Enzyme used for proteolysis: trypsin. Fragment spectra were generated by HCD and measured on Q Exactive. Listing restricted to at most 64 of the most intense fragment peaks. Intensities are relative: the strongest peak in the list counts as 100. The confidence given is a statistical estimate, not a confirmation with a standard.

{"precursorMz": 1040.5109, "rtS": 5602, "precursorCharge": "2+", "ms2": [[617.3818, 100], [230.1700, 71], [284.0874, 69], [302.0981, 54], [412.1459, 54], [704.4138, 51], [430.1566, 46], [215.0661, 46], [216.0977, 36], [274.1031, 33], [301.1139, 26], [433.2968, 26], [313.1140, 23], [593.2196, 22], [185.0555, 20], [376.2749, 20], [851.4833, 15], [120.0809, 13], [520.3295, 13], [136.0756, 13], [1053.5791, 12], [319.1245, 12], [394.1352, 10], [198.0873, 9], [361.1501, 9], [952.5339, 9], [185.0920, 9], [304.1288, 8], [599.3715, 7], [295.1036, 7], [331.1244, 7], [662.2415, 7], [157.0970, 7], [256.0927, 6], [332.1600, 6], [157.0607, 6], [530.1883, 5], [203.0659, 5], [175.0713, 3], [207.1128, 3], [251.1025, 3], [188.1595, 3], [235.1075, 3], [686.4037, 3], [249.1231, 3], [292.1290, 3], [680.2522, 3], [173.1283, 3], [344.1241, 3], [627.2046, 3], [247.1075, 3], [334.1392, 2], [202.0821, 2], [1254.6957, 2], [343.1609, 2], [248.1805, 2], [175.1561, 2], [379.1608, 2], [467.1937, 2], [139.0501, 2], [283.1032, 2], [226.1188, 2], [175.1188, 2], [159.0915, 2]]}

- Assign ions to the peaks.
  376.2749: y1 +K(tmt), 433.2968: y2 +G, 520.3295: y3 +S, 617.3818: y4 +P, 704.4138: y5 +S, 851.4833: y6 +F, 952.5339: y7 +T, 1053.5791: y8 +T, 215.0661: b2 +(ac)-GD, 302.0981: b3 +S, 430.1566: b4 +Q, 593.2196: b5 +Y, 680.2522: b6 +S, 599.3715: y4-H2O, 686.4037: y5-H2O, 284.0874: b3-H2O, 412.1459: b4-H2O, 662.2415: b6-H2O, 274.1031: a3, 157.0970: int SP-CO, 175.0713: int DS-CO, 185.0555: int DS-H2O, 185.0920: int SP, 198.0873: int SQ-H2O, 203.0659: int DS, 207.1128: int SF-CO, 216.0977: int SQ, 235.1075: int SF, 249.1231: int TF, 251.1025: int YS, 292.1290: int QY, 313.1140: int DSQ-H2O, 331.1244: int DSQ, 332.1600: int FSP, 361.1501: int SQY-H2O, 379.1608: int SQY, 120.0809: imm(F), 136.0756: imm(Y), 230.1700: whole tag

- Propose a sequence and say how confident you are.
  (ac)-GDSQYSFSLTTFSPSGK(tmt)
Probability: 99%

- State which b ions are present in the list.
  b2, b3, b4, b5 and b6.

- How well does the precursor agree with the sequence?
  The expected m/z is 1040.5073, making the error +3.5 ppm.

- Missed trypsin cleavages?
  Missed cleavages: none.